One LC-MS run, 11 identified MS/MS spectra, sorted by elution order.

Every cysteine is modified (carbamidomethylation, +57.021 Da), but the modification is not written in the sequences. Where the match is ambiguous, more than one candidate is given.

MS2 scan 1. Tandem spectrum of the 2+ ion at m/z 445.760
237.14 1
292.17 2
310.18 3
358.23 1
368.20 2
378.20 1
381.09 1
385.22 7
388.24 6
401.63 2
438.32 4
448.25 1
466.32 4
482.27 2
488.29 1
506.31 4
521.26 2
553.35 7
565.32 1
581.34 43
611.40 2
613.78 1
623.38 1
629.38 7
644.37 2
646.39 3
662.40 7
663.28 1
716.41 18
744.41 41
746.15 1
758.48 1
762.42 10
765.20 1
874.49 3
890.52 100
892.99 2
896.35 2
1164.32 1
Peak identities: 310.18 y2 +YK | 662.40 y5 +RPV | 388.24 y6++ +I | 385.22 b3 +DIR | 482.27 b4 +P | 581.34 b5 +V | 744.41 b6 +Y | 292.17 y2-H2O | 488.29 y4-H2O | 368.20 b3-NH3 | 553.35 a5 | 716.41 a6 | 890.52 precursor | 466.32 IRPV internal
Peptide: DIRPVYK
Probability: 98%
Also possible: none in contention
PTMs: none | Theoretical neutral mass: 889.5022 Da | Intensity explained: 81% | Backbone bonds with an ion: 6 of 6 | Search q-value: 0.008 | Order not shown by the fragments: none

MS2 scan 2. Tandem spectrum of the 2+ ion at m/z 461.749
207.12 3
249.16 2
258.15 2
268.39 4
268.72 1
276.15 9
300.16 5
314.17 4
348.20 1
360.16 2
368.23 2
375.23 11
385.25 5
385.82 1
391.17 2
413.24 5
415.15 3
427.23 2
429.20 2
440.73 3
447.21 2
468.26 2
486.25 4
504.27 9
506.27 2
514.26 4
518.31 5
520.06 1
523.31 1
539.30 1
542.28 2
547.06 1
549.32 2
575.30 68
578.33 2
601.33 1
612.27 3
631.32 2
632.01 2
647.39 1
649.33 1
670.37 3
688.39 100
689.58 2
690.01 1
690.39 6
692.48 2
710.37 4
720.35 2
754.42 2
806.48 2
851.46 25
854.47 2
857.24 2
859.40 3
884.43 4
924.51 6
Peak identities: 276.15 y2 +EK | 375.23 y3 +V | 504.27 y4 +E | 575.30 y5 +A | 688.39 y6 +I | 851.46 y7 +Y | 348.20 b3 +AYI | 207.12 a2 | 300.16 AEV internal | 314.17 IAE internal | 413.24 IAEV internal | 429.20 AEVE internal
Peptide: AYIAEVEK
Probability: 99%
Also possible: none in contention
PTMs: none | Theoretical neutral mass: 921.4807 Da | Intensity explained: 69% | Backbone bonds with an ion: 6 of 7 | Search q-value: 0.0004 | Protein match: 2-isopropylmalate synthase (AM587_10017493, W2NVY1) | Order not shown by the fragments: E7-K8

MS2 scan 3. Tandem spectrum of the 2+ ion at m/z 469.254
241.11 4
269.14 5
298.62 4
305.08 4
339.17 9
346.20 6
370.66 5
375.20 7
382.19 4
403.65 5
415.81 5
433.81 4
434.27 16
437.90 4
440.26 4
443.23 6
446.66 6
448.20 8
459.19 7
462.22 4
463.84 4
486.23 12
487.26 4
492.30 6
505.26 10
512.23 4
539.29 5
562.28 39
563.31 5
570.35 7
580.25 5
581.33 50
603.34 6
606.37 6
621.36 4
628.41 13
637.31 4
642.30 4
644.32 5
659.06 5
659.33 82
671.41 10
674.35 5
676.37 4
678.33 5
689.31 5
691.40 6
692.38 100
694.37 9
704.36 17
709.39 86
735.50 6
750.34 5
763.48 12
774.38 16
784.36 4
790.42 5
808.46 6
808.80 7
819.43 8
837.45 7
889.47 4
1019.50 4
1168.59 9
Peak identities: 434.27 y4 | 581.33 y5 +F | 709.39 y6 +Q | 808.46 y7 +V | 704.36 b6 | 563.31 y5-H2O | 346.20 y6-H2O++ | 339.17 b3-H2O | 486.23 b4-H2O | 774.38 b7-NH3 | 676.37 a6 | 375.20 VQF internal
Peptide: EVQFVTSK
Probability: 98%
Also possible: none in contention
PTMs: none | Theoretical neutral mass: 936.4916 Da | Intensity explained: 32% | Backbone bonds with an ion: 5 of 7 | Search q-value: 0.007 | Order not shown by the fragments: V5-T6, S7-K8

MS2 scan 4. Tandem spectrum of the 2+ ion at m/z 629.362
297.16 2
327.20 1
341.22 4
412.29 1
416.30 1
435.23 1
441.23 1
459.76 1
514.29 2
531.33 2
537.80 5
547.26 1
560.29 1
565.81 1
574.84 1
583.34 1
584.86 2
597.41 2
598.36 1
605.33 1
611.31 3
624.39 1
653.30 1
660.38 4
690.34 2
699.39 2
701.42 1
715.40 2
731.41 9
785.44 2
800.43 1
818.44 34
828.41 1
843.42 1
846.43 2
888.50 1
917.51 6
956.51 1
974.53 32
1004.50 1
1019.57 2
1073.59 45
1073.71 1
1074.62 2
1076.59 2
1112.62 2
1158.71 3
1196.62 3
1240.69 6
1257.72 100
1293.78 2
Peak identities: 416.30 y3 +IRK | 531.33 y4 +D | 660.38 y5 +E | 731.41 y6 +A | 818.44 y7 +S | 917.51 y8 +V | 974.53 y9 +G | 1073.59 y10 +V | 341.22 b4 | 598.36 b7 +VSA | 514.29 y4-NH3 | 800.43 y7-H2O | 956.51 y9-H2O | 1257.72 precursor
Peptide: AIVGVSAEDIRK
Probability: 99%
Also possible: none in contention
PTMs: none | Theoretical neutral mass: 1256.7089 Da | Intensity explained: 78% | Backbone bonds with an ion: 8 of 11 | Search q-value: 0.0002 | Order not shown by the fragments: A1-I2, I10-K12

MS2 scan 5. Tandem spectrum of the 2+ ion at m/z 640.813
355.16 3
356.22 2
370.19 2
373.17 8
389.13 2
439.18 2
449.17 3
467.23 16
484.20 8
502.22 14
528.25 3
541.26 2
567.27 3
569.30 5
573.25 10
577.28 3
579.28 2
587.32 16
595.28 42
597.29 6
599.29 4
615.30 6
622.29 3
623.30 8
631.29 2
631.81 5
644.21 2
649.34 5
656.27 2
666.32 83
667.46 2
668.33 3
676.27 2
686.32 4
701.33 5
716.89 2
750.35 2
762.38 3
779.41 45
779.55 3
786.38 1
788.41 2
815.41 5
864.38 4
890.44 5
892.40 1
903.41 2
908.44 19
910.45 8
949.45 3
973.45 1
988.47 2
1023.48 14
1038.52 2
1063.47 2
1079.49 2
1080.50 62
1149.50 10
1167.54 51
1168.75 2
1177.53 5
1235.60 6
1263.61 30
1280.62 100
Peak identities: 467.23 y3 +YER | 595.28 y4 +Q | 666.32 y5 +A | 779.41 y6 +L | 908.44 y7 +E | 1023.48 y8 +D | 1080.50 y9 +G | 1167.54 y10 +S | 373.17 b4 | 502.22 b5 +E | 615.30 b6 +L | 686.32 b7 +A | 577.28 y4-H2O | 762.38 y6-NH3 | 890.44 y7-H2O | 1063.47 y9-NH3 | 1149.50 y10-H2O | 355.16 b4-H2O | 484.20 b5-H2O | 597.29 b6-H2O | 668.33 b7-H2O | 631.81 precursor-H2O++ | 1280.62 precursor | 389.13 SGDE internal
Peptide: LSGDELAQYER
Probability: 99%
Also possible: none in contention
PTMs: none | Theoretical neutral mass: 1279.6044 Da | Intensity explained: 76% | Backbone bonds with an ion: 8 of 10 | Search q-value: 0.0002 | Order not shown by the fragments: Y9-R11

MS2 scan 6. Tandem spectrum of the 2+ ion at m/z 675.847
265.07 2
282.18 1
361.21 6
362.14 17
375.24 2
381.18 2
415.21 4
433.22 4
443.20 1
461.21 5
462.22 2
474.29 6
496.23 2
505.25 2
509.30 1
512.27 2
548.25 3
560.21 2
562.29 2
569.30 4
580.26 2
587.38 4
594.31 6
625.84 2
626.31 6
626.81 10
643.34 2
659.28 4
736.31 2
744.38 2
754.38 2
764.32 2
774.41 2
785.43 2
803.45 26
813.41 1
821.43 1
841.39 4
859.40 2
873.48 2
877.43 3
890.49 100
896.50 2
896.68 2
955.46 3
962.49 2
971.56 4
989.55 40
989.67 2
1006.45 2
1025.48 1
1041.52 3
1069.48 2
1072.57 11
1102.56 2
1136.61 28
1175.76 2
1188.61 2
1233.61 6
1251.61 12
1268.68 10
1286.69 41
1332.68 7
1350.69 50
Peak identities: 361.21 y3 +DVK | 474.29 y4 +I | 587.38 y5 +L | 803.45 y7 +ES | 890.49 y8 +S | 989.55 y9 +V | 1136.61 y10 +M(+15.99) | 1251.61 y11 +D | 626.31 y11++ | 362.14 b3 +VDM(+15.99) | 461.21 b4 +V | 548.25 b5 +S | 764.32 b7 +ES | 785.43 y7-H2O | 873.48 y8-NH3 | 971.56 y9-H2O | 1233.61 y11-H2O | 594.31 y11-CH4SO++ | 443.20 b4-H2O | 659.28 b6-H2O | 859.40 b8-H2O | 1041.52 b10-CH4SO | 1350.69 precursor
Peptide: VDM(+15.99)VSESLIDVK
Probability: 99%
Also possible: none in contention
PTMs: oxidation on M3 | Theoretical neutral mass: 1349.6748 Da | Intensity explained: 68% | Backbone bonds with an ion: 8 of 11 | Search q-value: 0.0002 | Order not shown by the fragments: E6-S7, D10-K12

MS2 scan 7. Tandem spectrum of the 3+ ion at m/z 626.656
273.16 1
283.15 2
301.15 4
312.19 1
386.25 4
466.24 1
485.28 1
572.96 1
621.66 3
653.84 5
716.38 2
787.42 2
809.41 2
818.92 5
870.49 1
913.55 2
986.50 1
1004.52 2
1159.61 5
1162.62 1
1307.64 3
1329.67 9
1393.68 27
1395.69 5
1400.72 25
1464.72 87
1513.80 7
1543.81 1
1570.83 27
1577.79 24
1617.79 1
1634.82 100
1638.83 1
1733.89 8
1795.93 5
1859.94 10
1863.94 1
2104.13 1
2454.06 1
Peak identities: 716.38 y6 | 1159.61 y10 | 653.84 y11++ +M(+15.99) | 1393.68 y12 +S | 1464.72 y13 +A | 1577.79 y14 +I | 1634.82 y15 +G | 1733.89 y16 +V | 301.15 b4 | 485.28 b6 +IA | 986.50 y8-NH3 | 1400.72 y13-CH4SO | 1513.80 y14-CH4SO | 1570.83 y15-CH4SO | 1617.79 y15-NH3 | 809.41 y15-NH3++ | 273.16 a4
Peptide: SGVGIASM(+15.99)GVMRPELAMR
Probability: 90%
Also possible: none in contention
PTMs: oxidation on M8 | Theoretical neutral mass: 1876.9321 Da | Intensity explained: 84% | Backbone bonds with an ion: 8 of 17 | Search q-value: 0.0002 | Order not shown by the fragments: S1-G2, G9-R12, P13-R18

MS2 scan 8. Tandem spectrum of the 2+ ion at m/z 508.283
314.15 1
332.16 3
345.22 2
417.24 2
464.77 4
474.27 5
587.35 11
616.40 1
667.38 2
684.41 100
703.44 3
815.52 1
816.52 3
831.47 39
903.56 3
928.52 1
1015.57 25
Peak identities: 345.22 y3 +GLR | 474.27 y4 +E | 587.35 y5 +L | 684.41 y6 +P | 831.47 y7 +F | 928.52 y8 +P | 464.77 y8++ | 332.16 b3 +SPF | 667.38 y6-NH3 | 314.15 b3-H2O
Peptide: SPFPLEGLR
Probability: 99%
Also possible: none in contention
PTMs: none | Theoretical neutral mass: 1014.5498 Da | Intensity explained: 81% | Backbone bonds with an ion: 6 of 8 | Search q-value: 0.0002 | Order not shown by the fragments: G7-R9

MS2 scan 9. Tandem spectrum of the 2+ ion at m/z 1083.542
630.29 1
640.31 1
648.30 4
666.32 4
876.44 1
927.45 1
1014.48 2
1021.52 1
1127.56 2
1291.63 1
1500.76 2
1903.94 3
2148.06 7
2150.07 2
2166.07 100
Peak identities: 640.31 y5 | 927.45 y8 +STV | 1014.48 y9 +S | 1127.56 y10 +L | 1500.76 y13 +PLY | 1903.94 y18 | 666.32 b7 | 876.44 b9 +PL | 648.30 b7-H2O | 1021.52 b10-H2O | 2166.07 precursor
Peptide: VYGSGTTPLYLSSTVNYDTK
Probability: 90%
Also possible: none in contention
PTMs: none | Theoretical neutral mass: 2165.0528 Da | Intensity explained: 92% | Backbone bonds with an ion: 7 of 19 | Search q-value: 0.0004 | Order not shown by the fragments: V1-Y2, G3-T7, P8-L9, S13-V15, N16-K20

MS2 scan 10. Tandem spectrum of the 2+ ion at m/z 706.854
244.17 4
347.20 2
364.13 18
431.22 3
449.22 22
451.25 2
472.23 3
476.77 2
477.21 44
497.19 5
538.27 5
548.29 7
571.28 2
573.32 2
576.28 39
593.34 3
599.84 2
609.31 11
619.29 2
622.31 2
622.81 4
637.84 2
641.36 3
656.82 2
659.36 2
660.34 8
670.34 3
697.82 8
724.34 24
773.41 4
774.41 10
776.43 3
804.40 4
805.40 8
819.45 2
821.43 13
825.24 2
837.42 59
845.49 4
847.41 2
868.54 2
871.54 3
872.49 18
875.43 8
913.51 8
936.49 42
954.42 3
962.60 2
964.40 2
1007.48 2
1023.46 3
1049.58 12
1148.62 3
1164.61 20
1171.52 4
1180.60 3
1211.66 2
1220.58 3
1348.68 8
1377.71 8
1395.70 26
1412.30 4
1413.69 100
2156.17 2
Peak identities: 244.17 y2 +PK | 538.27 y4 +M(+15.99)F | 609.31 y5 +A | 724.34 y6 +D | 837.42 y7 +L | 936.49 y8 +V | 1049.58 y9 +I | 1164.61 y10 +D | 364.13 b3 +(-17.03)-QHD | 477.21 b4 +I | 576.28 b5 +V | 804.40 b7 +LD | 875.43 b8 +A | 449.22 a4 | 548.29 a5
Peptide: (-17.03)-QHDIVLDAM(+15.99)FPK
Probability: 99%
Also possible: none in contention
PTMs: cyclisation to pyroglutamate on the N-terminus and oxidation on M9 | Theoretical neutral mass: 1411.6806 Da | Intensity explained: 50% | Backbone bonds with an ion: 8 of 11 | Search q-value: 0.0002 | Order not shown by the fragments: Q1-H2, M9-F10, P11-K12

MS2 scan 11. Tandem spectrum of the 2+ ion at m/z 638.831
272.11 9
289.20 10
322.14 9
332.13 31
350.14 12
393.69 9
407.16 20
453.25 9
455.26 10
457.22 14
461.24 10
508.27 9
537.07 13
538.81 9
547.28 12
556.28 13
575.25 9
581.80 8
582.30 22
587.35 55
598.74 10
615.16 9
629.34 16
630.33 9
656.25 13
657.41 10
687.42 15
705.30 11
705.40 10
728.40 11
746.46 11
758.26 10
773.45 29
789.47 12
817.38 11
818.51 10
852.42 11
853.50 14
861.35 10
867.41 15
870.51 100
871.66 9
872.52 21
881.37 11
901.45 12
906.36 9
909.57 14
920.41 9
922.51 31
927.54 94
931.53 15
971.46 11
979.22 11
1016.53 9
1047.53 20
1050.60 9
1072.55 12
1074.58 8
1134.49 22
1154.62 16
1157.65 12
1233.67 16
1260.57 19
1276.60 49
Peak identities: 587.35 y5 | 773.45 y7 +SV | 870.51 y8 +P | 927.54 y9 +G | 1074.58 y10 +F | 350.14 b3 +DSF | 407.16 b4 +G | 455.26 y9-H2O++ | 332.13 b3-H2O | 322.14 a3 | 630.33 precursor-NH3++
Peptide: DSFGPSVVEALR
Probability: 90%
Also possible: none in contention
PTMs: none | Theoretical neutral mass: 1275.6459 Da | Intensity explained: 35% | Backbone bonds with an ion: 5 of 11 | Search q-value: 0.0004 | Order not shown by the fragments: D1-S2, S6-V7, V8-R12

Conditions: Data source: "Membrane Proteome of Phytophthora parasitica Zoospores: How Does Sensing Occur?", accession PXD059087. Sample: Phytophthora nicotianae. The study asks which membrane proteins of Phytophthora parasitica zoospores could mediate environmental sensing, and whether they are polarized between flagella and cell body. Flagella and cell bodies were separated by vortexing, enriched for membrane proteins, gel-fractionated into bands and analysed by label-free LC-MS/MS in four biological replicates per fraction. Conditions of this sample: material: zoospore flagella membrane fraction; time: zoospore stage; medium: V8 liquid medium, then 2% water agar for 7 days, zoospores released in water; extract: membrane-enriched (Mem-PER), SDS-PAGE gel band in-gel tryptic digest. The digestion used trypsin. The mass spectrometer was timsTOF Pro.